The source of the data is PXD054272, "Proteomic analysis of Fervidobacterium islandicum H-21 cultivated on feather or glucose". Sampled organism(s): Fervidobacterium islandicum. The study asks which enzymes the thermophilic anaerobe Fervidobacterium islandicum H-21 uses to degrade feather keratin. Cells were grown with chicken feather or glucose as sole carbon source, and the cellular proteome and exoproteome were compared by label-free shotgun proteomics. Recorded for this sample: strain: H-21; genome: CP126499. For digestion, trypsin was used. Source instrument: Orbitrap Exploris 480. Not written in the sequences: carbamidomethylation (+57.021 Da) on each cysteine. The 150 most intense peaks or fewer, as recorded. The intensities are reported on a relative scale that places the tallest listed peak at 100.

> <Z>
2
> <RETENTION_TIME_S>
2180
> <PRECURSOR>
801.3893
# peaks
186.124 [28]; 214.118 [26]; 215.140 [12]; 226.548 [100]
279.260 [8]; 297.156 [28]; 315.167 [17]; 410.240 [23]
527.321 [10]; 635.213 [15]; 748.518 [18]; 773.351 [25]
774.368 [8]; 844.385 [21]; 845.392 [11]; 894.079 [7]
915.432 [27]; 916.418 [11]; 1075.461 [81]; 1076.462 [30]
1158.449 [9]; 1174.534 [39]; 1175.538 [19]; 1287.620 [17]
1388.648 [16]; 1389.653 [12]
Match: NVTLVCAAGNENRPS, probability 0.99
Elemental formula: C64H108N22O24S
Monoisotopic mass: 1600.7628 Da
Precursor mass error: +0.8 ppm
Intensity explained: 72%
Cleavages seen: 7 of 14
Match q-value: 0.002
Protein: S8 family serine peptidase (NA23_05775, A0AAI8CLQ9)
Species: Fervidobacterium islandicum
Observed mass: 1600.764 Da
Stretches of unproven order: N1-V2, G9-S15
Marked peaks:
186.124  a2
214.118  b2
215.140  internal-TL
297.156  b3-H2O
315.167  b3
410.240  b4-H2O
527.321  b5
773.351  y7
844.385  y8
845.392  y8 13C
915.432  y9
1075.461  y10
1076.462  y10 13C
1174.534  y11
1175.538  y11 13C
1287.620  y12
1388.648  y13
1389.653  y13 13C